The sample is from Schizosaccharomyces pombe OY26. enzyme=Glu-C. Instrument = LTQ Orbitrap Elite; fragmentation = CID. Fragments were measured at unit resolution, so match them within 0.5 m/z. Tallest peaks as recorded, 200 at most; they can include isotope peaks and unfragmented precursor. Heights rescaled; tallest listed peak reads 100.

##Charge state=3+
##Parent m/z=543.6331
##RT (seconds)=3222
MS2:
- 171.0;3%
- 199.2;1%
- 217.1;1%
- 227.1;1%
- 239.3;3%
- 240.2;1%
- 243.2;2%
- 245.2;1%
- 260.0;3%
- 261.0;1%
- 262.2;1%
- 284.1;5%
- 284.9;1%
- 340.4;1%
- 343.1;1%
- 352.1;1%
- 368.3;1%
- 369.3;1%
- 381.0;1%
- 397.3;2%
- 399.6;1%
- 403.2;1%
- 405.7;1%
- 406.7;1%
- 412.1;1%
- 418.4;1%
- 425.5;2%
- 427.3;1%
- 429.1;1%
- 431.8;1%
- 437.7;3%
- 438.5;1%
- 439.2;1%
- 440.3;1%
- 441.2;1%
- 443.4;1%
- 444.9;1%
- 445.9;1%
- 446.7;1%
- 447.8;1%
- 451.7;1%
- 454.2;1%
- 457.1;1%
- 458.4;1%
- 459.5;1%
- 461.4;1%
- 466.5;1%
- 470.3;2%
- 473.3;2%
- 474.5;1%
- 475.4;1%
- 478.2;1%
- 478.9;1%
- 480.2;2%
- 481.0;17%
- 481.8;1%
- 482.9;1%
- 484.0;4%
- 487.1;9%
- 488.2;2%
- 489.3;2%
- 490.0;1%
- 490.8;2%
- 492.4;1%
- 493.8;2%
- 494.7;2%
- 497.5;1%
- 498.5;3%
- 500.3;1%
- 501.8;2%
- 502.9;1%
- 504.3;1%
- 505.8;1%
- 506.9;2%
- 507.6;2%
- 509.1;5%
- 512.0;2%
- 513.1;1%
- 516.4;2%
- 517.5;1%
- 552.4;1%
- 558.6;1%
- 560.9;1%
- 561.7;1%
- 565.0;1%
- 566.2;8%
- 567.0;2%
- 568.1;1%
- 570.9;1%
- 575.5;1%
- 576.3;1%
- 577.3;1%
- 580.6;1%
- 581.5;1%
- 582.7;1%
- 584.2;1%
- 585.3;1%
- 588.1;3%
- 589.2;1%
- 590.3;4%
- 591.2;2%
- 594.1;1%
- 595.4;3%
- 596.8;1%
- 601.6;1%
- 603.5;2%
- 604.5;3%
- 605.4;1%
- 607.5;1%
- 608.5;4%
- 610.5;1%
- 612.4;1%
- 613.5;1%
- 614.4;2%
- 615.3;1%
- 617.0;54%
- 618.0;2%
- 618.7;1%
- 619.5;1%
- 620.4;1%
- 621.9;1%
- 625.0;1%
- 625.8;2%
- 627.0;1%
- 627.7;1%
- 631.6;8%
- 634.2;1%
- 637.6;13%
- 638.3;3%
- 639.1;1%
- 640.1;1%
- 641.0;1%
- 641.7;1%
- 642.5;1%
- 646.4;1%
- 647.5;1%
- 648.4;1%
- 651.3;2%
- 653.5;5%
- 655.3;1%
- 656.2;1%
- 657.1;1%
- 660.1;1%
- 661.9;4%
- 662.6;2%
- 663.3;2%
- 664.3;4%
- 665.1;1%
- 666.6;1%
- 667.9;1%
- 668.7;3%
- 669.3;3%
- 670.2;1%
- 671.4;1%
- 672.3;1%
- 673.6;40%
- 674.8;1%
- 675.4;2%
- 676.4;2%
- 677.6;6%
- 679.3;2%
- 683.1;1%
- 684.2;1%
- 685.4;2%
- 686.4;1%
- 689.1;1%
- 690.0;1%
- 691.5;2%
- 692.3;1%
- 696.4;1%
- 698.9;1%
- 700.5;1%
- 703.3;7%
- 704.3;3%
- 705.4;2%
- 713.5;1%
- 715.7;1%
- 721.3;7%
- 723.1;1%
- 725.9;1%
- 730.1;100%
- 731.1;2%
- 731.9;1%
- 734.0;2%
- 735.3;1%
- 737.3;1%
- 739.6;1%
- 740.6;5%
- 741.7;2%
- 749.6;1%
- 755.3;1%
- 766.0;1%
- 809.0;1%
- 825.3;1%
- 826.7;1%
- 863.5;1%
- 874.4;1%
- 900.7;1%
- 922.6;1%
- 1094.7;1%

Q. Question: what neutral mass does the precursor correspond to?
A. With 1.00728 as the proton mass, (m/z − 1.00728) × 3 = 1627.877 Da.

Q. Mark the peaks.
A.
  437.7 y8++
  473.3 y9++
  566.2 y11++
  617.0 y12++
  673.6 y13++
  730.1 y14++
  487.1 y14+++
  171.0 b2
  284.1 b3
  498.5 b5
  662.6 b13++
  481.0 y14-H2O+++
  595.4 b6-H2O

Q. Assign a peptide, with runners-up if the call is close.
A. AVLLTDAAPSQKKGTE, 99%

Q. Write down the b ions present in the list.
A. b2, b3, b5 and b13.